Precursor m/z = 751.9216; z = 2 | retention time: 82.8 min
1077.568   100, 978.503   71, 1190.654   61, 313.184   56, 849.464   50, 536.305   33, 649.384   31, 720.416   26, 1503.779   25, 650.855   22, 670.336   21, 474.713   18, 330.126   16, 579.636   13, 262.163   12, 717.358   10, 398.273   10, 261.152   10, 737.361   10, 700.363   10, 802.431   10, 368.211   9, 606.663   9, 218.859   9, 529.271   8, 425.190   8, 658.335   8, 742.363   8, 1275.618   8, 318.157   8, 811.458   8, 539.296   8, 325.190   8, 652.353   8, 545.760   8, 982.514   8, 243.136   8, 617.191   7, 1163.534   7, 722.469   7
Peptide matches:
1. IAQIVEEALFLEK (secure)
PTMs: none
Precursor error: -7.0 ppm
Bonds covered: 7 of 12
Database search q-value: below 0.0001
Observed mass: 1501.829 Da
Order not fixed by the main ion series: I1-Q3, F10-K13
Ions assigned: 313.184 b3 | 330.126 internal EEA | 536.305 y4 | 539.296 y9^2 | 649.384 y5 | 650.855 y11-H2O^2 | 720.416 y6 | 849.464 y7 | 978.503 y8 | 1077.568 y9 | 1190.654 y10

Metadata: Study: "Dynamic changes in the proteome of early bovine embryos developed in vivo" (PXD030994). Sample source (organism): Bos taurus. Conditions of this sample: strain: Holstein (donor dams); material: pooled embryos; setting: developed in vivo; time: 8-12 cell stage. enzyme=trypsin. Spectra from timsTOF Pro.